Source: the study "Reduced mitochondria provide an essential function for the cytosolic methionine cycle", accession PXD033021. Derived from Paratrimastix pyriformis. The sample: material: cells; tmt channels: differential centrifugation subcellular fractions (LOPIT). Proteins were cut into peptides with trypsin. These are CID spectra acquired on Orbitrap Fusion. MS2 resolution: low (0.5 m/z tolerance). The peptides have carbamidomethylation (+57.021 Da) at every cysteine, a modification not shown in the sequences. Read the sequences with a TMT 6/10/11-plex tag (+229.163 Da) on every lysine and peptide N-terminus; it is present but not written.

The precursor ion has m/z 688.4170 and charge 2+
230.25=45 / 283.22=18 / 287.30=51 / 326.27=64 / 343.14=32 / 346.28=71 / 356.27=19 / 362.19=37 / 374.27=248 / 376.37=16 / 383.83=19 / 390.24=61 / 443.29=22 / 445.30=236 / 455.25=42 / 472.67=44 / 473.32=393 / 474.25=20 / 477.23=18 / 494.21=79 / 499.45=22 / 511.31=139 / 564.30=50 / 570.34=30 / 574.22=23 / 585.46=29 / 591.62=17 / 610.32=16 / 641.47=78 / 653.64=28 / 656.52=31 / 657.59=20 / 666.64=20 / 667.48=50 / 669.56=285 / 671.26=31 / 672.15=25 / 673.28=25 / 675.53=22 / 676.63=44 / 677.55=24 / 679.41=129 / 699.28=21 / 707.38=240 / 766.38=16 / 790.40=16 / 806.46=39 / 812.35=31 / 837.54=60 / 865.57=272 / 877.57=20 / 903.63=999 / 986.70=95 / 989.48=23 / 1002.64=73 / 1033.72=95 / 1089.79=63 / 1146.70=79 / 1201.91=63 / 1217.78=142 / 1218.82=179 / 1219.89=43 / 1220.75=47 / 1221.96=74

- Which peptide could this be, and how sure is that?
  1. GSVPVPVPAPAR (confidence 0.99)

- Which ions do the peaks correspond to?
  287.30 -> b(1); 326.27 -> y(3)-NH3; 343.14 -> y(3); 346.28 -> a(2); 356.27 -> b(2)-H2O; 374.27 -> b(2); 445.30 -> a(3); 455.25 -> b(3)-H2O; 473.32 -> b(3); 474.25 -> b(3) isotope; 511.31 -> y(5); 570.34 -> b(4); 641.47 -> a(5); 669.56 -> b(5); 679.41 -> precursor-H2O 2+; 707.38 -> y(7); 806.46 -> y(8); 865.57 -> b(7); 903.63 -> y(9); 1002.64 -> y(10); 1033.72 -> b(9); 1089.79 -> y(11); 1201.91 -> b(11)

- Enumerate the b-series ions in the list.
  b1, b2, b3, b4, b5, b7, b9 and b11.

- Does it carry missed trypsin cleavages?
  No.